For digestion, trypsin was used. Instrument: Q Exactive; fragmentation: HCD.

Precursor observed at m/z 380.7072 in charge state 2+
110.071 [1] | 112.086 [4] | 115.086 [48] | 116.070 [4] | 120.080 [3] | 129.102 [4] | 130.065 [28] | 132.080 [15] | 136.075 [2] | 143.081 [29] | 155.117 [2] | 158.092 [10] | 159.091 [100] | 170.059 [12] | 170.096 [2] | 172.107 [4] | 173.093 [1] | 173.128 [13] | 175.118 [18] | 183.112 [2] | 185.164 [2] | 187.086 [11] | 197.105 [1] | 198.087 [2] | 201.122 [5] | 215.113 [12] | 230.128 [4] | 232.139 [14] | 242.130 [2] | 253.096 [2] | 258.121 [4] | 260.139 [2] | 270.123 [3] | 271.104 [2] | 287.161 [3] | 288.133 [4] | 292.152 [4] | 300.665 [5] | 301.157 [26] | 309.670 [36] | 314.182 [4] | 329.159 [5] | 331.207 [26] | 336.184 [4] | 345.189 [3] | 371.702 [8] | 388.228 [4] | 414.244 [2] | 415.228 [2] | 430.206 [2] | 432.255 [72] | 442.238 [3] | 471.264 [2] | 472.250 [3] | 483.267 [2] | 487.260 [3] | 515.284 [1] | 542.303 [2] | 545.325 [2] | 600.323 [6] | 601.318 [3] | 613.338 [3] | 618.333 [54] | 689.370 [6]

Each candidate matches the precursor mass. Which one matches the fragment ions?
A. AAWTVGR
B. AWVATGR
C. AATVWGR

The answer is AAWTVGR, option A.

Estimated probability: 99%
What each peak is: 159.091 [Imm-W] | 432.255 [y4] | 618.333 [y5] | 115.086 [a2] | 309.670 [y5^2] | 143.081 [b2] | 301.157 [y5-17^2] | 331.207 [y3] | 175.118 [y1] | 232.139 [y2] | 173.128 [int TV-28] | 215.113 [y2-17] | 158.092 [y1-17] | 371.702 [precursor-18^2] | 600.323 [y5-18] | 689.370 [y6] | 300.665 [y5-18^2] | 329.159 [b3] | 201.122 [int TV] | 288.133 [int WT] | 258.121 [int AW] | 112.086 [Imm-R-17] | 336.184 [y6-18^2] | 314.182 [y3-17] | 230.128 [int AW-28] | 270.123 [int WT-18] | 345.189 [y6^2] | 260.139 [int WT-28] | 414.244 [y4-18] | 183.112 [int TV-18] | 430.206 [b4] | 415.228 [y4-17]